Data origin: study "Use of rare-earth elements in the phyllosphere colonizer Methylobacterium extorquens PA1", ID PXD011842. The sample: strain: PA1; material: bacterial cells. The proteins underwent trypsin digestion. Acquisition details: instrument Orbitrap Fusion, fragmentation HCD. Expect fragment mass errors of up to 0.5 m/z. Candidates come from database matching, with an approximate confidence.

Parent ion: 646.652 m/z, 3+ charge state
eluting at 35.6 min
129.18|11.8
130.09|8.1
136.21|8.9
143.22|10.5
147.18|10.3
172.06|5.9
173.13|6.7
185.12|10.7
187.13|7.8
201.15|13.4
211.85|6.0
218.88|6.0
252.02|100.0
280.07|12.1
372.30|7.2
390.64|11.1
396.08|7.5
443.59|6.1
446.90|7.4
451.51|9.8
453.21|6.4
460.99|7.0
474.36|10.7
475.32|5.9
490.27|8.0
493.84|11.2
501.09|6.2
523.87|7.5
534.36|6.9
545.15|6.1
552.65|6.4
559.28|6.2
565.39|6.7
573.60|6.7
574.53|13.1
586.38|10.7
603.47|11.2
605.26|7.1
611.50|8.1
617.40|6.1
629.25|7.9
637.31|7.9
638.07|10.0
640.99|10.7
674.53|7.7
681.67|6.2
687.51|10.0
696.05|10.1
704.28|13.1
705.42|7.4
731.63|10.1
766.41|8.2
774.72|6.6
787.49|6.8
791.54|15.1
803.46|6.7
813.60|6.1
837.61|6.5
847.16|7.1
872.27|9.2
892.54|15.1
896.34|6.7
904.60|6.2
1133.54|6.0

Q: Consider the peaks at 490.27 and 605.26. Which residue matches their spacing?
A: The observed gap, 114.99, agrees with the residue mass of aspartate (D), 115.03.

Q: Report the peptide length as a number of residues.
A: The peptide is 17 residues long.

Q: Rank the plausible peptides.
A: LSM[Oxidation]KVVDQETGEDLTEK
Reliability: 99%
Not ruled out: none

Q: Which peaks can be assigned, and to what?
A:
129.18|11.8 y(1)-H2O
130.09|8.1 ?
136.21|8.9 ?
143.22|10.5 ?
147.18|10.3 y(1)
172.06|5.9 ?
173.13|6.7 a(2)
185.12|10.7 ?
187.13|7.8 ?
201.15|13.4 b(2)
211.85|6.0 ?
218.88|6.0 ?
252.02|100.0 ?
280.07|12.1 ?
372.30|7.2 ?
390.64|11.1 ?
396.08|7.5 ?
443.59|6.1 ?
446.90|7.4 y(8)²⁺
451.51|9.8 ?
453.21|6.4 ?
460.99|7.0 ?
474.36|10.7 ?
475.32|5.9 ?
490.27|8.0 y(4)
493.84|11.2 ?
501.09|6.2 ?
523.87|7.5 b(9)²⁺
534.36|6.9 ?
545.15|6.1 ?
552.65|6.4 ?
559.28|6.2 ?
565.39|6.7 ?
573.60|6.7 ?
574.53|13.1 b(10)²⁺
586.38|10.7 ?
603.47|11.2 ?
605.26|7.1 y(5)
611.50|8.1 ?
617.40|6.1 ?
629.25|7.9 ?
637.31|7.9 ?
638.07|10.0 ?
640.99|10.7 prec-H2O³⁺
674.53|7.7 b(6)
681.67|6.2 ?
687.51|10.0 ?
696.05|10.1 ?
704.28|13.1 ?
705.42|7.4 ?
731.63|10.1 ?
766.41|8.2 ?
774.72|6.6 ?
787.49|6.8 ?
791.54|15.1 y(7)
803.46|6.7 ?
813.60|6.1 ?
837.61|6.5 ?
847.16|7.1 ?
872.27|9.2 ?
892.54|15.1 y(8)
896.34|6.7 ?
904.60|6.2 ?
1133.54|6.0 ?

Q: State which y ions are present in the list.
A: y1, y4, y5, y7 and y8.

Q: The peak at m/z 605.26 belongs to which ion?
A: The peak at m/z 605.26 belongs to y(5), i.e. the last 5 residues (DLTEK), charge 1+.